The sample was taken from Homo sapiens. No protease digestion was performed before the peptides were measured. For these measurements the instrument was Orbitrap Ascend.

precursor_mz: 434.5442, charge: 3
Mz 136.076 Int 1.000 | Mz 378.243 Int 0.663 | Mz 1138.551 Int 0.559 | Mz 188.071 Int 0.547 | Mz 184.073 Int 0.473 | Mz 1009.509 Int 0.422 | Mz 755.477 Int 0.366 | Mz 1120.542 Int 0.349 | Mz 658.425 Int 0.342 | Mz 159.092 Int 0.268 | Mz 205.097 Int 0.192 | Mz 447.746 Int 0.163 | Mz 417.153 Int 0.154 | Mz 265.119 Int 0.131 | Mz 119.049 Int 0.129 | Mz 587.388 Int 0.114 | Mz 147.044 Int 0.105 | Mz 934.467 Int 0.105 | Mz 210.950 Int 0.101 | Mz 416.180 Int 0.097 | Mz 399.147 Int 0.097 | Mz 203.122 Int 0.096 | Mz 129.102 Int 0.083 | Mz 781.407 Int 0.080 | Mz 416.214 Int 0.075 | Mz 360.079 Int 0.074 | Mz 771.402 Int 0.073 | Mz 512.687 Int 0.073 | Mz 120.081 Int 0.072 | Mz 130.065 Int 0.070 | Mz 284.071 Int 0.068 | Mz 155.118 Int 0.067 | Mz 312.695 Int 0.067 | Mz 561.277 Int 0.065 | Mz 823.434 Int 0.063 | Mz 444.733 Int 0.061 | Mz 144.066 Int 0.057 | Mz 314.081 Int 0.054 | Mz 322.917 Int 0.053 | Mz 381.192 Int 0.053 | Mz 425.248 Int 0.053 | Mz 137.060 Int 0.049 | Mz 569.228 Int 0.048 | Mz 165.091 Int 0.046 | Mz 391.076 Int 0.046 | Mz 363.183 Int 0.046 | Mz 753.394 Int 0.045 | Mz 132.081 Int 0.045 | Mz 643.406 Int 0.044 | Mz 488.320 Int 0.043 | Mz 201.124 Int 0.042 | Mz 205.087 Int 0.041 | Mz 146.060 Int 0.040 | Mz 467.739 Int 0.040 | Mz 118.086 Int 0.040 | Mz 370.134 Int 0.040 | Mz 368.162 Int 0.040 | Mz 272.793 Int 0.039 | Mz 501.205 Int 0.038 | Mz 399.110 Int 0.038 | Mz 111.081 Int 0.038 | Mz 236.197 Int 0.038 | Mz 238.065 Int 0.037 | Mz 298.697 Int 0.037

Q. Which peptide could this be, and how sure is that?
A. YEDLERKYW (0.99)

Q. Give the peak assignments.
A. 136.076 (imm. Y) | 1138.551 (y8+) | 1009.509 (y7+) | 1120.542 (y8-H2O+) | 159.092 (imm. W) | 205.097 (y1+) | 447.746 (y6++) | 265.119 (a2+) | 934.467 (b7+) | 781.407 (y5+) | 561.277 (y8-NH3++) | 467.739 (b7++) | 368.162 (y2+)

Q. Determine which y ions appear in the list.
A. y1, y2, y5, y6, y7 and y8.

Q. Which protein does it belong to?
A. Lysine-specific demethylase 4C (KDM4C, Q9H3R0), residues 116 to 124.

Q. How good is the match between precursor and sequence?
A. Against the calculated m/z of 434.5435, the error is +1.5 ppm.